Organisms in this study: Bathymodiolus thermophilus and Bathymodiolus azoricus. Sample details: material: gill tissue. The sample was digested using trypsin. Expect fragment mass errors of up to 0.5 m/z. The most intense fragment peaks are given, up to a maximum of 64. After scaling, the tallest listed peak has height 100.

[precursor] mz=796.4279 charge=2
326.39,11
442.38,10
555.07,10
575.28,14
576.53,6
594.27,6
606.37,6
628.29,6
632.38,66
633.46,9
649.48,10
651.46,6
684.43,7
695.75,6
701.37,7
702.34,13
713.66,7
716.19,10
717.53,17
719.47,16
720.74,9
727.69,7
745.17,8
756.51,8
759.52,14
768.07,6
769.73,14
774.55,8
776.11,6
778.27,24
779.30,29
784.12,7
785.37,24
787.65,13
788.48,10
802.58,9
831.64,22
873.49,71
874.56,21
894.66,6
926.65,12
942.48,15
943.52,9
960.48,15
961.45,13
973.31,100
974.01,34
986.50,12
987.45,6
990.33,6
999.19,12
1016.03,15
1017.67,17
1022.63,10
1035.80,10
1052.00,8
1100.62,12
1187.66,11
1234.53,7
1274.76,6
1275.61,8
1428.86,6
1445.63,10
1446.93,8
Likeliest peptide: LGFSSNIAGIGGSNAVK
Confidence in the match: 99%
Modified residues: none
Monoisotopic mass: 1590.8366 Da
Intensity explained: 40%
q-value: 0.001
Order taken from the database: L1-F3, G9-I10, G12-N14, A15-V16
Labelled peaks: y6 = 575.28, y7 = 632.38, y9 = 802.58, y10 = 873.49, y11 = 986.50, y12 = 1100.62, y13 = 1187.66, y13^2+ = 594.27, y14 = 1274.76, b6 = 606.37, b7 = 719.47, b10 = 960.48, b11 = 1017.67, b14 = 1275.61, b16 = 1445.63, b7-H2O = 701.37, b7-NH3 = 702.34, b10-H2O = 942.48, b16-NH3 = 1428.86, prec-H2O^2+ = 787.65, y7 M+1 = 633.46, y10 M+1 = 874.56, y11 M+1 = 987.45